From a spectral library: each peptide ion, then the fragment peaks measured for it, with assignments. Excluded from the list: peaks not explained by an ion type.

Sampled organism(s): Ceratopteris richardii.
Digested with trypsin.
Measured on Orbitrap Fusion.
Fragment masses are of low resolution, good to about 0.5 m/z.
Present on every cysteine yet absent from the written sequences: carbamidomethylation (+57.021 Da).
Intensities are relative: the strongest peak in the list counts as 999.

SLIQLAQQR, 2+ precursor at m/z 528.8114
(519.94, 999) "precursor-18(2+)";
(428.76, 844) "y7(2+)";
(502.31, 663) "y4";
(743.41, 596) "y6";
(615.35, 443) "y5";
(431.22, 403) "y3";
(626.46, 352) "b6";
(555.31, 327) "b5";
(754.42, 224) "b7";
(442.26, 198) "b4";
(303.25, 192) "y2";
(744.47, 187) "y6 iso1";
(556.40, 158) "b5 iso1";
(485.20, 158) "y4-17 or y8(2+)";
(856.58, 157) "y7";
(503.36, 155) "y4 iso1";
(882.49, 137) "b8";
(616.38, 120) "y5 iso1";
(314.23, 120) "b3";
(736.51, 116) "b7-18";
(201.22, 106) "b2";
(372.31, 92) "y6(2+)";
(627.50, 80) "b6 iso1";
(883.51, 80) "b8 iso1"
Confidence: 0.99

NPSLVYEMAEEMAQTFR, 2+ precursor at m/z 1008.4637
(1465.56, 999) "b13";
(551.28, 892) "y4";
(1082.57, 755) "y9";
(1505.72, 739) "y12";
(1506.54, 702) "y12 iso1";
(1466.67, 626) "b13 iso1";
(1263.59, 617) "b11";
(1342.69, 586) "y11";
(622.36, 542) "y5";
(1394.57, 528) "b12";
(753.33, 514) "y6";
(1604.71, 418) "y13";
(882.41, 351) "y7";
(533.28, 323) "y4-18";
(951.64, 318) "y16(2+)";
(1343.65, 316) "y11 iso1";
(803.28, 313) "b7 or y13(2+)";
(1593.75, 307) "b14";
(1594.76, 283) "b14 iso1";
(1695.79, 282) "b15 iso1";
(1083.66, 267) "y9 iso1";
(1213.43, 266) "y10";
(1694.86, 252) "b15";
(883.42, 244) "y7 iso1";
(1448.57, 238) "b13-17"
Confidence: 0.99

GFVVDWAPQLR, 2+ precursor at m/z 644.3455
(513.36, 999) "y4";
(775.36, 780) "b7";
(635.51, 499) "precursor-18(2+)";
(885.43, 385) "y7";
(584.39, 379) "y5";
(984.54, 316) "y8";
(770.41, 287) "y6";
(776.43, 247) "b7 iso1";
(704.36, 226) "b6";
(518.33, 225) "b5";
(886.48, 145) "y7 iso1";
(304.16, 101) "b3";
(705.39, 88) "b6 iso1"
Confidence: 0.99

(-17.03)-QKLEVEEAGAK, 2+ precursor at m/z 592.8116
(583.33, 999) "precursor-18(2+)";
(703.33, 165) "y7";
(563.25, 118) "b5-18";
(832.40, 113) "y8";
(604.23, 107) "y6";
(704.27, 90) "y7 iso1";
(475.10, 79) "y5";
(1038.37, 70) "b10";
(945.52, 58) "y9"
Confidence: 0.99